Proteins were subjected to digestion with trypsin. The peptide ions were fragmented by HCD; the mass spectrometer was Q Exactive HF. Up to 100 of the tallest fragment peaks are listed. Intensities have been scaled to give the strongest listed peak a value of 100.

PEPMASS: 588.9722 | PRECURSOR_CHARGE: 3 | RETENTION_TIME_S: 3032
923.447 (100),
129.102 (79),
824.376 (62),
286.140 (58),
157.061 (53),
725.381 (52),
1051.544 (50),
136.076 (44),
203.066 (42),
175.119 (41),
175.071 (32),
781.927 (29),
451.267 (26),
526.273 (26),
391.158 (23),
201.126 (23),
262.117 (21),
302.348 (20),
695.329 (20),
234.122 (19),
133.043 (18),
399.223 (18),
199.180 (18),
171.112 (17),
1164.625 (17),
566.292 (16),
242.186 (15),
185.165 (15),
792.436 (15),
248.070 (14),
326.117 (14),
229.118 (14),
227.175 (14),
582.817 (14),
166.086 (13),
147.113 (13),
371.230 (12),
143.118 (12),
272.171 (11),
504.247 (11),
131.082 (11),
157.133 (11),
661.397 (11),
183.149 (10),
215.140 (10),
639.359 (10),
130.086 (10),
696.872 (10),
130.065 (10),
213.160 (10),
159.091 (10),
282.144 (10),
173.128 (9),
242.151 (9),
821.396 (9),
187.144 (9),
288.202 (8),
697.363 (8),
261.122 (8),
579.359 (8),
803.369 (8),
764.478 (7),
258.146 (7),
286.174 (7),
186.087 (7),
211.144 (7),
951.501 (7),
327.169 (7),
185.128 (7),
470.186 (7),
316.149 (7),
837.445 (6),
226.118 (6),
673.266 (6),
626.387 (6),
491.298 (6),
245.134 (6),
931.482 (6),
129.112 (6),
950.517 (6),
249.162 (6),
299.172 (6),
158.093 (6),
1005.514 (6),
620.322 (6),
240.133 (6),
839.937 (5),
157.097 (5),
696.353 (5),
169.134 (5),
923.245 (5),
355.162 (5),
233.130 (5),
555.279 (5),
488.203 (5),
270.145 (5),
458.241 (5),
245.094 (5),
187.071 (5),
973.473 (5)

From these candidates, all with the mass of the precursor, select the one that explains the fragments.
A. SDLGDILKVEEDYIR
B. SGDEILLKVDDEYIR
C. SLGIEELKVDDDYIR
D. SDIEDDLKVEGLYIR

Answer: A, SDLGDILKVEEDYIR.

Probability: 99%
Annotation: 175.119: y1+, 288.202: y2+, 451.267: y3+, 566.292: y4+, 695.329: y5+, 824.376: y6+, 923.447: y7+, 1051.544: y8+, 526.273: y8++, 1164.625: y9+, 582.817: y9++, 639.359: y10++, 696.872: y11++, 725.381: y12++, 781.927: y13++, 203.066: b2+, 316.149: b3+, 488.203: b5+, 158.093: y1-NH3+, 355.162: b4-H2O+, 470.186: b5-H2O+, 696.353: b7-H2O+, 175.071: a2+, 143.118: int(LG-CO), 171.112: int(LG), 199.180: int(IL-CO), 227.175: int(IL), 229.118: int(DL), 242.186: int(LK), 286.140: int(DLG), 399.223: int(LGDI), 129.112: immonium R, 136.076: immonium Y